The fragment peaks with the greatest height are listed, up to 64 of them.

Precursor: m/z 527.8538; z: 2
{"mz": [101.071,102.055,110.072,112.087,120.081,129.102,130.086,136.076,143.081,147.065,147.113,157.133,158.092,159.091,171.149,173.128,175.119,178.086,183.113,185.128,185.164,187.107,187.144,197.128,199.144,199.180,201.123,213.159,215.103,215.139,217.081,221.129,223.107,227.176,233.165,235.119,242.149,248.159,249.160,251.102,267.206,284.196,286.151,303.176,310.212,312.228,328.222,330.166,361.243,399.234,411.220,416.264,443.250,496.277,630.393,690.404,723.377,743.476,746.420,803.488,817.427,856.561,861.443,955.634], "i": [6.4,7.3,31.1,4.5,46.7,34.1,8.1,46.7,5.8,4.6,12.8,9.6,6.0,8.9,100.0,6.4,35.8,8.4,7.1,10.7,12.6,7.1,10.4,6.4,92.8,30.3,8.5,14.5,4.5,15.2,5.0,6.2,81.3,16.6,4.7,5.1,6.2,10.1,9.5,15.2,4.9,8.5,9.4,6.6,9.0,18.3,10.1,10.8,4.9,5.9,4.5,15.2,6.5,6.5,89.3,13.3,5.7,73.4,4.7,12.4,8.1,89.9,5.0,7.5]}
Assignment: VVIITLLQR 0.99
Modifications: none
Molecular formula: C49H91N13O12
Calculated monoisotopic mass: 1053.6910 Da
Share of listed intensity explained: 58%
Cleavages seen: 7 of 8
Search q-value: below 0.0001
Organism: Drosophila melanogaster
Peaks accounted for: 171.149 a2, 199.144 b2, 856.561 y7, 630.393 y5, 743.476 y6, 175.119 y1, 199.180 int(II-CO), 312.228 b3, 227.176 int(II), 215.139 int(IT), 416.264 y3, 213.159 int(VI), 185.164 int(VI-CO), 187.144 int(IT-CO), 328.222 int(IIT), 286.151 y2-NH3, 310.212 int(IIT-H2O), 955.634 y8, 303.176 y2, 101.071 immonium Q, 197.128 int(IT-H2O), 242.149 int(LQ), 158.092 y1-NH3, 399.234 y3-NH3, 112.087 immonium R-NH3

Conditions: Origin (species): Drosophila melanogaster. The proteins underwent trypsin digestion. Instrument: Q Exactive; fragmentation: HCD.